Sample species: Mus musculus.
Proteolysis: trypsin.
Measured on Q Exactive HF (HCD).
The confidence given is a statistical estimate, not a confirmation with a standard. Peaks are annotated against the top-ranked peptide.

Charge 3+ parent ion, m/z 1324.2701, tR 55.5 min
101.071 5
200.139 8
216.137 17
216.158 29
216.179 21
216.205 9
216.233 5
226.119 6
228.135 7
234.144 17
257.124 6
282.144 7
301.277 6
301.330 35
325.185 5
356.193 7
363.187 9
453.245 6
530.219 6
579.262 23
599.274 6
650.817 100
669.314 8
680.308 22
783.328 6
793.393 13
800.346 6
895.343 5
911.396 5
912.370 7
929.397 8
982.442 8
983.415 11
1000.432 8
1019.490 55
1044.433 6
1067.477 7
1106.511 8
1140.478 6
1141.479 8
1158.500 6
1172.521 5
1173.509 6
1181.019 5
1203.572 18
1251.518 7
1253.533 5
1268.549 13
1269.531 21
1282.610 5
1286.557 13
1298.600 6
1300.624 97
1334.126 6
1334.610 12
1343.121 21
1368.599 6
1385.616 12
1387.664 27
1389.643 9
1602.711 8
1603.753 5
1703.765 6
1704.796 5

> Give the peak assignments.
234.144  y2
363.187  y3
579.262  y5
680.308  y6
793.393  y7
1019.490  y9
1106.511  y10
1203.572  y11
1300.624  y12
650.817  y12++
1387.664  y13
1181.019  y22++
1343.121  y25++
228.135  b2
356.193  b3
599.274  b5
800.346  b7
929.397  b8
1000.432  b9
1158.500  b11
1286.557  b12
216.137  y2-H2O
1282.610  y12-H2O
1172.521  y22-NH3++
1334.126  y25-H2O++
1334.610  y25-NH3++
783.328  b7-NH3
911.396  b8-H2O
912.370  b8-NH3
983.415  b9-NH3
1140.478  b11-H2O
1141.479  b11-NH3
1268.549  b12-H2O
1269.531  b12-NH3
200.139  a2
226.119  internal QP
257.124  internal QQ
282.144  internal SPP
325.185  internal PQV
453.245  internal QPQV
669.314  internal PQVQTD
101.071  Imm-Q

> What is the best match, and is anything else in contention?
NIQQDNSEAGTQPQVQTDGQQTSQSPPSPELTSEESK (almost certain, 99%)